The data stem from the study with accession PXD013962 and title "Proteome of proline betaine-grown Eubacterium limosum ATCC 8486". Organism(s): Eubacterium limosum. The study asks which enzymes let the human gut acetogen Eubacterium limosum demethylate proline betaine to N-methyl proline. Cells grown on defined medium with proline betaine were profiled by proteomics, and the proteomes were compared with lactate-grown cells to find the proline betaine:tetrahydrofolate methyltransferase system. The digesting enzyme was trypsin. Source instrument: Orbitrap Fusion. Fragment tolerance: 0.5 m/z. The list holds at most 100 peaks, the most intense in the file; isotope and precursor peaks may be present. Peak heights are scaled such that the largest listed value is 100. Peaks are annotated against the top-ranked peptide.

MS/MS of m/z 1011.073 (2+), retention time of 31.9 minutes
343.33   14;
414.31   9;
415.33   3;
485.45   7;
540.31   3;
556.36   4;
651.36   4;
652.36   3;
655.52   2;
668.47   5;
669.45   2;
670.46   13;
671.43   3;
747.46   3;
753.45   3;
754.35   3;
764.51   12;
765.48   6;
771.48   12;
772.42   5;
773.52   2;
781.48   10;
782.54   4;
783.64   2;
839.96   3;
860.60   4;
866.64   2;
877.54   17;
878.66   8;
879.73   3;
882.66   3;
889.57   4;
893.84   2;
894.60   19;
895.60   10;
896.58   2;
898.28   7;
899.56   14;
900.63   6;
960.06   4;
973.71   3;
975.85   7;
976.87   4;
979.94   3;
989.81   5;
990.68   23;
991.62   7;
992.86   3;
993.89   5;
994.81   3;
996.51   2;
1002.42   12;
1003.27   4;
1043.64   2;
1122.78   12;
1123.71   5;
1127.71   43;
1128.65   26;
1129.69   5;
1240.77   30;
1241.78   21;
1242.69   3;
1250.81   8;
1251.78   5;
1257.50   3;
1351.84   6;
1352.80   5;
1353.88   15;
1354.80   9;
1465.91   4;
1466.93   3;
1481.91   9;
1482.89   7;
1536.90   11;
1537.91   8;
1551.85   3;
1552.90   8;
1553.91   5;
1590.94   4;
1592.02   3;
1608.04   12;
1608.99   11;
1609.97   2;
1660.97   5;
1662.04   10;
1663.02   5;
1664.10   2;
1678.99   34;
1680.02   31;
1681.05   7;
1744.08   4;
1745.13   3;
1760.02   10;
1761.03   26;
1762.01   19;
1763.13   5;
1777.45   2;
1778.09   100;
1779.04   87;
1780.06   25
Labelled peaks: y3+ = 343.33, y4+ = 414.31, y5+ = 485.45, y6+ = 556.36, y7+ = 670.46, y8+ = 771.48, y9+ = 899.56, y11+ = 1127.71, y12+ = 1240.77, y13+ = 1353.88, y14+ = 1481.91, y15+ = 1552.90, b5+ = 540.31, b6+ = 668.47, b7+ = 781.48, b8+ = 894.60, b10+ = 1122.78, b11+ = 1250.81, b12+ = 1351.84, b13+ = 1465.91, b14+ = 1536.90, b15+ = 1608.04, b16+ = 1678.99, b17+ = 1778.09, y10-H2O+ = 996.51, b6-NH3+ = 651.36, b7-NH3+ = 764.51, b8-NH3+ = 877.54, b9-NH3+ = 990.68, b15-NH3+ = 1590.94, b16-H2O+ = 1660.97, b16-NH3+ = 1662.04, b17-H2O+ = 1760.02, b17-NH3+ = 1761.03, a8+ = 866.64, p-H2O++ = 1002.42, y4+ isotope = 415.33, b6+ isotope = 669.45, y7+ isotope = 671.43, b7-NH3+ isotope = 765.48, y8+ isotope = 772.42, b7+ isotope = 782.54, b8-NH3+ isotope = 878.66, b8+ isotope = 895.60, y9+ isotope = 900.63, b9-NH3+ isotope = 991.62, b10+ isotope = 1123.71, y11+ isotope = 1128.65, y12+ isotope = 1241.78, b11+ isotope = 1251.78, b12+ isotope = 1352.80, y13+ isotope = 1354.80, b13+ isotope = 1466.93, y14+ isotope = 1482.89, b14+ isotope = 1537.91, y15+ isotope = 1553.91, b15-NH3+ isotope = 1592.02, b15+ isotope = 1608.99, b16+ isotope = 1680.02, b17-NH3+ isotope = 1762.01, b17+ isotope = 1779.04
Peptide matches: {"LLNQAQLLLDQTNAAAVPK": "99%"}
PTMs: none
Formula: C89H153N25O28
Monoisotopic mass: 2020.1317 Da
Share of listed intensity explained: 84%
Measured neutral mass: 2020.131 Da
Residues whose order the peaks leave open: L1-Q4, L9-D10, P18-K19